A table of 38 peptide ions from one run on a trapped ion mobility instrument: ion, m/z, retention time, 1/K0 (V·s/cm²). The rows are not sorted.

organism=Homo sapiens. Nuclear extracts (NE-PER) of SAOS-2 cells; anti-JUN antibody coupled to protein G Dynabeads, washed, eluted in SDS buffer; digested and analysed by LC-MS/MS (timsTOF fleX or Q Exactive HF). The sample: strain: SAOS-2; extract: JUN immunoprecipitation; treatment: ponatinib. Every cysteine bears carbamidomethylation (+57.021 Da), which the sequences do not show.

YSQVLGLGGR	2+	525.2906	33.8	0.787
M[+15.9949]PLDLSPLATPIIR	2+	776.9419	77.8	0.995
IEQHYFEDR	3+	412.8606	20.0	0.696
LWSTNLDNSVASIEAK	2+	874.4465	64.7	1.071
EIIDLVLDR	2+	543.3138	73.0	0.833
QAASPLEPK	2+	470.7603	15.2	0.783
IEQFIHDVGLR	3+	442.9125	45.7	0.758
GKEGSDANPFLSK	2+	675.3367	21.0	0.905
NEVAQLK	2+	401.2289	12.6	0.736
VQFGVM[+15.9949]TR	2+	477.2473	23.8	0.779
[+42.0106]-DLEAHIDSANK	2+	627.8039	24.4	0.869
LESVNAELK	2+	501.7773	25.3	0.804
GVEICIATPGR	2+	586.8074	42.3	0.831
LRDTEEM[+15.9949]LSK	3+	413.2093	12.5	0.665
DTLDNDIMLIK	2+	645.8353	60.6	0.890
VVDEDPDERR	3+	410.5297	11.0	0.682
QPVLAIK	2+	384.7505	26.3	0.753
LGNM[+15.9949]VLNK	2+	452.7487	15.7	0.748
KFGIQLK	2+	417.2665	23.9	0.749
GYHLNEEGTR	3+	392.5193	12.5	0.695
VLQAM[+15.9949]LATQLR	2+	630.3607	40.6	0.892
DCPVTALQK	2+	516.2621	23.6	0.782
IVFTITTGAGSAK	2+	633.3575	45.7	0.925
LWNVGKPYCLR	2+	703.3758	43.2	0.961
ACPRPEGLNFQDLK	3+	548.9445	40.2	0.750
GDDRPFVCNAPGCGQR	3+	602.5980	22.3	0.761
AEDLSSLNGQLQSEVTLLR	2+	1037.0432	78.3	1.133
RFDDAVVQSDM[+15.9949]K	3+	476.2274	20.2	0.761
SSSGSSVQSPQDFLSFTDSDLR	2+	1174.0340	76.5	1.185
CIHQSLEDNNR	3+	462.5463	11.5	0.708
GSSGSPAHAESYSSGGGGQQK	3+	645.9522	10.3	0.786
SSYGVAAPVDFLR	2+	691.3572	68.4	0.926
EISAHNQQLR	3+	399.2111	11.7	0.717
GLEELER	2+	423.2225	24.6	0.734
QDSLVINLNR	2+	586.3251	44.9	0.846
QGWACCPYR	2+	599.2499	25.6	0.849
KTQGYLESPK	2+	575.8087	12.6	0.866
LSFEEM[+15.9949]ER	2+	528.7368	23.9	0.822